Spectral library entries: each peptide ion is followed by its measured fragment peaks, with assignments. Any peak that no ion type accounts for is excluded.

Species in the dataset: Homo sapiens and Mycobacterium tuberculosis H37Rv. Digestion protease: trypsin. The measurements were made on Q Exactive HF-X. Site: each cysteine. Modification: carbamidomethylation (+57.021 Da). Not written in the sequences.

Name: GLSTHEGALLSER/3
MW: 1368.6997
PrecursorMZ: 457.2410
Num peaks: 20
102.055 22 Imm-E
110.071 43 Imm-H
143.118 100 a2
171.113 19 b2
175.119 41 y1
242.150 11 internal GAL
258.145 9 b3
326.146 14 internal STH
355.234 8 internal GALL
391.193 60 y3
455.188 9 internal STHE
504.278 43 y4
506.264 29 y9^2
600.305 22 y11^2
617.361 13 y5
735.341 10 b8-H2O
745.420 40 y7
753.355 23 b8
866.435 12 b9
874.462 44 y8
Confidence: 99%

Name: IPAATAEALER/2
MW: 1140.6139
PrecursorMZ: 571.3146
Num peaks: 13
102.055 20 Imm-E
175.119 68 y1
211.144 23 b2
240.134 43 internal PAA
282.180 15 b3
373.173 19 internal ATAE
514.770 92 y10^2
617.323 24 y5
688.363 57 y6
789.409 51 y7
860.447 65 y8
931.482 100 y9
1028.535 36 y10
Confidence: 99%

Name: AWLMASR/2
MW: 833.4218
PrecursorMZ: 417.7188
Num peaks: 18
104.053 4 Imm-M
112.087 4 Imm-R-NH3
158.092 11 y1-NH3
159.092 12 Imm-W
175.119 33 y1
230.129 39 a2
245.125 7 y2-NH3
258.124 42 b2
262.151 4 y2
316.162 7 y3-NH3
333.188 13 y3
373.686 3 y6-NH3^2
447.201 4 y4-NH3
464.229 46 y4
559.302 3 y5-H2O
560.285 3 y5-NH3
577.313 100 y5
763.390 3 y6
Confidence: 99%